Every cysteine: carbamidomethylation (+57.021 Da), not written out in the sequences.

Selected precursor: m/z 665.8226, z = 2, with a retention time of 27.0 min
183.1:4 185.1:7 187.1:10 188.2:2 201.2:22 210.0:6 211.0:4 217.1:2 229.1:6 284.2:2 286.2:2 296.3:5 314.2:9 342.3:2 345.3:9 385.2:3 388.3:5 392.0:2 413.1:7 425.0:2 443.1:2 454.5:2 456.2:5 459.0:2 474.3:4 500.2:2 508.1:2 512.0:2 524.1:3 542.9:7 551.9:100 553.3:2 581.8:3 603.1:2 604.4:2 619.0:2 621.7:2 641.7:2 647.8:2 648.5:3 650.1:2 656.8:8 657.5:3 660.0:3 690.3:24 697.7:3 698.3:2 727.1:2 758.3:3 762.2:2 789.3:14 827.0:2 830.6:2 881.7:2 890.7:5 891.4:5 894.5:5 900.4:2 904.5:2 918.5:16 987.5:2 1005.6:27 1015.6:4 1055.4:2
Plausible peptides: {"EVPSEVSEEPTK": "high"}
Mods: none | Chemical formula: C56H91N13O24 | Precursor error: +0.5 ppm | Bond coverage: 8 of 11 | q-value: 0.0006 | Protein: Unconventional prefoldin RPB5 interactor (Uri1, Q3TLD5) | Organism: Mus musculus | Neutral mass: 1329.631 Da
What each peak is: 201.2 a2, 229.1 b2, 345.3 y3, 385.2 a4, 413.1 b4, 456.2 y4-H2O, 474.3 y4, 551.9 y10(2+), 603.1 y5, 656.8 parent-H2O(2+), 690.3 y6, 789.3 y7, 918.5 y8, 1005.6 y9

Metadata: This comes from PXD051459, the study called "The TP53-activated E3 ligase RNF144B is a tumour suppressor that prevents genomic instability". Source species: Mus musculus. Experimental condition: material: oncogene-expressing (E1A, HRas G12V) mouse embryonic fibroblasts; genotype: Rnf144b knockdown (shRNA); medium: DMEM with 10% FBS. Enzymatic digestion was performed using trypsin. Spectra were acquired by HCD fragmentation; the instrument was Orbitrap Eclipse. MS2 resolution: low (0.5 m/z tolerance).